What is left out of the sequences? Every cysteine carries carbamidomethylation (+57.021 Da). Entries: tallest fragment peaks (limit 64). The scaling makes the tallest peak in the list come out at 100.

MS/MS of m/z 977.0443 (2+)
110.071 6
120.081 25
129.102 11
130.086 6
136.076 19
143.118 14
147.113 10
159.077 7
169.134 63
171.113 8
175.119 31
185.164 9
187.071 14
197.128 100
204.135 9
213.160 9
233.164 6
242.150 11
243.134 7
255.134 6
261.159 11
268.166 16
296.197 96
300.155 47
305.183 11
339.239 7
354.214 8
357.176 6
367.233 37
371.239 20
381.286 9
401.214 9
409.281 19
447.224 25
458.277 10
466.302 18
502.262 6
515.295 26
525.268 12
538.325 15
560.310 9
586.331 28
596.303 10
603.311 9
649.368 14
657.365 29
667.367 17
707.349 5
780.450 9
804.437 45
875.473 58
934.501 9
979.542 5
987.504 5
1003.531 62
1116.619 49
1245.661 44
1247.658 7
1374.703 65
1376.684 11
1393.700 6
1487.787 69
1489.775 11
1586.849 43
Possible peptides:
1. AVPVVIEELQAFAAGSPVR: 99%
Elemental formula: C89H145N23O26; Error: +0.5 ppm; Intensity explained: 76%; Neutral mass: 1952.074 Da
Peak annotations: 175.119 -> y1 +R, 371.239 -> y3 +PV, 458.277 -> y4 +S, 515.295 -> y5 +G, 586.331 -> y6 +A, 657.365 -> y7 +A, 804.437 -> y8 +F, 875.473 -> y9 +A, 1003.531 -> y10 +Q, 1116.619 -> y11 +L, 1245.661 -> y12 +E, 1374.703 -> y13 +E, 1487.787 -> y14 +I, 1586.849 -> y15 +V, 171.113 -> b2 +AV, 268.166 -> b3 +P, 367.233 -> b4 +V, 466.302 -> b5 +V, 354.214 -> y3-NH3, 143.118 -> a2, 339.239 -> a4, 169.134 -> int. VP-CO, 185.164 -> int. VI-CO, 197.128 -> int. VP, 213.160 -> int. VI, 242.150 -> int. LQ, 243.134 -> int. IE, 296.197 -> int. VPV, 409.281 -> int. PVVI, 538.325 -> int. PVVIE, 667.367 -> int. PVVIEE, 120.081 -> imm(F)

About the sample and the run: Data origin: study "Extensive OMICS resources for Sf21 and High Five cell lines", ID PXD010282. Organisms in this study: Spodoptera frugiperda and Trichoplusia ni. The sample: strain: Sf21; material: cells; extract: tryptic peptides, high pH reversed-phase prefractionated; method: MaxQuant Andromeda peak list, HCD FTMS. The sample was digested using trypsin. Note that fragments of known charge are reported as if singly charged.